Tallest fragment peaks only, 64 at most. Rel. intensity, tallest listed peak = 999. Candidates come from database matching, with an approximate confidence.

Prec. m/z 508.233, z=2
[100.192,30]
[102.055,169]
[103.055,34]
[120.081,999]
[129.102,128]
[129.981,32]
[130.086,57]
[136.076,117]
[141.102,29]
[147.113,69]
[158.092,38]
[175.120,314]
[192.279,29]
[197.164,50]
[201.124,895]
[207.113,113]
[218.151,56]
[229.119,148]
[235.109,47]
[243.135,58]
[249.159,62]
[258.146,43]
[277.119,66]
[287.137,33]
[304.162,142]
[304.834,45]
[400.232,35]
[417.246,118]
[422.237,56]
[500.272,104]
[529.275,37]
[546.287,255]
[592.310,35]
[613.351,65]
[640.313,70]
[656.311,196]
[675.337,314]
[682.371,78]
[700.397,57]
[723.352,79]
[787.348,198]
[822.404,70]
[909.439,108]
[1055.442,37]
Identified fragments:
| m/z | ion |
|---|---|
| 120.08 | F immonium |
| 201.12 | a2 |
| 787.35 | y7 |
| 656.31 | y6 |
| 229.12 | b2 |
| 129.10 | y1-H2O |
| 723.35 | y7-CH4SO |
| 147.11 | y1 |
| 130.09 | y1-NH3 |
| 422.24 | y4 |
| 218.15 | y2 |
| 592.31 | y6-CH4SO |
Top hit: DLMM(ox)SGFAK (likely, 75%); alternatively DLM(ox)MSGFAK (unlikely, 20%)
Species: Bacillus subtilis
Neutral mass: 1014.451 Da

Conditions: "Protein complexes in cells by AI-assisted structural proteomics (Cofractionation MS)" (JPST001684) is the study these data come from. The sample was obtained from Bacillus subtilis subsp. subtilis str. 168. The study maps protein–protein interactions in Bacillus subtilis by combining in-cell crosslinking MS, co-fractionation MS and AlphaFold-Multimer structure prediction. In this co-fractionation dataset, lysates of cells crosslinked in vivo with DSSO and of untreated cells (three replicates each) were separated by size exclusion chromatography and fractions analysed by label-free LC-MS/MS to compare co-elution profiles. Digest: trypsin. Which instrument? Q Exactive.